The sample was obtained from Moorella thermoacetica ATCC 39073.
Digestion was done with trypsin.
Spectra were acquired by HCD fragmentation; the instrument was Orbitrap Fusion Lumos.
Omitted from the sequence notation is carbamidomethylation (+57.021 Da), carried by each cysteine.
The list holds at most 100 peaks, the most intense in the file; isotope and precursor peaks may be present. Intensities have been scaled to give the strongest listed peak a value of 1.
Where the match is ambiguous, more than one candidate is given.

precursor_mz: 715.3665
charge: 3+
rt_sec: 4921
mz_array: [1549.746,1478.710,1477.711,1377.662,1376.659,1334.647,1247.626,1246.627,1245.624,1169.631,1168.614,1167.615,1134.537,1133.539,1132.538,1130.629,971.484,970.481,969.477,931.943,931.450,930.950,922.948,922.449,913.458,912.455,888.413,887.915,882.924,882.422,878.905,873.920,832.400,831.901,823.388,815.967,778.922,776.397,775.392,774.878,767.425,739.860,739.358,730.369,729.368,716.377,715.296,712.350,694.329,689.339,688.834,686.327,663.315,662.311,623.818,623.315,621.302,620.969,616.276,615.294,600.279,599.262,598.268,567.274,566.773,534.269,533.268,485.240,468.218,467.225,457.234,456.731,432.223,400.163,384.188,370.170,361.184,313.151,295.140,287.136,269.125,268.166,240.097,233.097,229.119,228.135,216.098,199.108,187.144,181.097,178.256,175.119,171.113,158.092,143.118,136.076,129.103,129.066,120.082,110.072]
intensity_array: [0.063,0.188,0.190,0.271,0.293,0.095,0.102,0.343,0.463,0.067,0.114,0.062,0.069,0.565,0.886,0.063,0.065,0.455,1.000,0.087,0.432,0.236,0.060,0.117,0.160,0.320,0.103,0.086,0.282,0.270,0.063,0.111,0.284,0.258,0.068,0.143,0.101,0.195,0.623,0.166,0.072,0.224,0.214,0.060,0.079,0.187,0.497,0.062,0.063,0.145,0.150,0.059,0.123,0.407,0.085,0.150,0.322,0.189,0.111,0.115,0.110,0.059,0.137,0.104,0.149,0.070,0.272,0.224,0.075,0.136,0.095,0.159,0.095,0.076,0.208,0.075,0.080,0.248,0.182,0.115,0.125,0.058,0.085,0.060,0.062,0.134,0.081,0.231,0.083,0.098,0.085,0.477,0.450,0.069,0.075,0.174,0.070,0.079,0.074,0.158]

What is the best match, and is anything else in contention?
LGIPTNATMLYGHLETAADR
Posterior probability: 99%
Close rivals: none

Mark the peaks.
  175.119 y1
  361.184 y3
  181.097 y3 2+
  432.223 y4
  533.268 y5
  662.311 y6
  775.392 y7
  912.455 y8
  456.731 y8 2+
  969.477 y9
  485.240 y9 2+
  1132.538 y10
  566.773 y10 2+
  1245.624 y11
  623.315 y11 2+
  1376.659 y12
  688.834 y12 2+
  1477.711 y13
  739.358 y13 2+
  774.878 y14 2+
  831.901 y15 2+
  882.422 y16 2+
  930.950 y17 2+
  620.969 y17 3+
  171.113 b2
  158.092 y1-NH3
  823.388 y15-NH3 2+
  143.118 a2
  199.108 int PT
  216.098 int TN
  233.097 int TM
  268.166 int GIP
  269.125 int TNA-H2O
  287.136 int TNA
  295.140 int PTN-H2O
  313.151 int PTN
  384.188 int PTNA
  616.276 int PTNATM
  110.072 imm. H
  136.076 imm. Y
  457.234 y8 2+ 13C
  534.269 y5 13C
  567.274 y10 2+ 13C
  621.302 y17 3+ 13C
  623.818 y11 2+ 13C
  663.315 y6 13C
  689.339 y12 2+ 13C
  739.860 y13 2+ 13C
  776.397 y7 13C
  832.400 y15 2+ 13C
  882.924 y16 2+ 13C
  913.458 y8 13C
  931.450 y17 2+ 13C
  970.481 y9 13C
  971.484 y9 13C2
  1133.539 y10 13C
  1134.537 y10 13C2
  1246.627 y11 13C
  1247.626 y11 13C2
  1377.662 y12 13C
  1478.710 y13 13C